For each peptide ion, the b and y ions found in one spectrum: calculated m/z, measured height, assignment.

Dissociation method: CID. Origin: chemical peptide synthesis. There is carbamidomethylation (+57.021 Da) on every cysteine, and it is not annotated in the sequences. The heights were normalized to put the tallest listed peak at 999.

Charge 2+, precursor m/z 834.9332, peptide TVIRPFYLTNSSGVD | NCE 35
290.135 8 y3
314.207 12 b3
377.167 19 y4
439.250 1 b7^2
464.199 37 y5
470.309 112 b4
546.316 20 b9^2
567.361 1 b5
578.242 66 y6
603.338 10 b10^2
646.854 45 b11^2
678.333 14 y12^2
679.289 153 y7
690.370 47 b12^2
714.430 92 b6
718.880 204 b13^2
734.875 91 y13^2
768.414 999 b14^2
784.409 2 y14^2
792.373 173 y8
877.493 226 b7
955.437 69 y9
990.577 294 b8
1091.625 175 b9
1102.505 4 y10
1199.558 154 y11
1205.668 131 b10
1292.700 87 b11
1355.659 52 y12
1379.732 115 b12
1436.753 59 b13
1468.743 14 y13

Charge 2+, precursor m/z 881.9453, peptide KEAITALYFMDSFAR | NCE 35
258.145 11 b2
329.182 66 b3
364.221 17 b7^2
393.224 37 y3
437.200 39 y7^2
442.266 171 b4
480.257 263 y4
518.732 18 y8^2
519.287 9 b9^2
543.314 100 b5
575.273 50 y9^2
595.283 183 y5
614.351 152 b6
642.321 87 b11^2
661.316 113 y11^2
726.324 277 y6
727.435 543 b7
753.376 177 y13^2
759.371 69 b13^2
794.889 76 b14^2
873.392 875 y7
890.498 163 b8
1036.456 999 y8
1037.567 492 b9
1149.540 588 y9
1168.607 80 b10
1220.577 398 y10
1283.634 164 b11
1321.625 656 y11
1370.666 26 b12
1434.709 132 y12
1505.746 244 y13
1588.772 125 b14
1634.788 143 y14

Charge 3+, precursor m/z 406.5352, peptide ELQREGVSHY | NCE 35
160.074 1 y2^2
182.081 125 y1
203.590 65 y3^2
243.134 67 b2
264.150 7 b4^2
281.635 125 y5^2
328.672 31 b5^2
346.156 23 y6^2
357.182 28 b6^2
371.193 113 b3
406.172 21 y3
406.717 26 b7^2
424.206 999 y7^2
450.233 17 b8^2
488.236 645 y8^2
505.241 701 y4
518.762 135 b9^2
527.294 28 b4
544.778 12 y9^2
562.262 508 y5
656.336 3 b5
691.305 44 y6
713.358 3 b6
812.426 2 b7
899.458 1 b8

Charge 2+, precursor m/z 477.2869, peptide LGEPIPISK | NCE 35
147.113 4 y1
171.113 163 b2
234.145 28 y2
300.155 358 b3
327.713 42 y6^2
347.229 4 y3
392.234 60 y7^2
397.208 11 b4
420.745 7 y8^2
444.282 220 y4
510.292 75 b5
557.366 15 y5
607.345 2 b6
654.419 999 y6
720.429 20 b7
783.461 57 y7
807.461 13 b8
840.483 78 y8

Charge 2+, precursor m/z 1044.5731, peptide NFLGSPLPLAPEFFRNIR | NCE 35
375.203 153 b3
402.246 174 y3
432.224 44 b4
519.256 125 b5
558.347 89 y4
575.312 153 y9^2
616.309 104 b6
631.854 35 y10^2
680.380 549 y11^2
705.415 84 y5
729.393 176 b7
736.922 79 y12^2
785.449 627 y13^2
826.446 134 b8
828.965 439 y14^2
852.484 999 y6
857.475 486 y15^2
900.975 141 b16^2
914.017 529 y16^2
939.530 206 b9
957.517 132 b17^2
981.526 255 y7
987.552 469 y17^2
1010.567 380 b10
1078.579 579 y8
1107.620 79 b11
1149.616 289 y9
1236.662 242 b12
1262.700 54 y10
1359.753 679 y11
1383.731 50 b13
1472.837 90 y12
1530.799 43 b14
1569.890 247 y13
1656.922 55 y14
1686.900 157 b15
1713.943 178 y15
1800.943 134 b16
1827.028 66 y16
1914.027 379 b17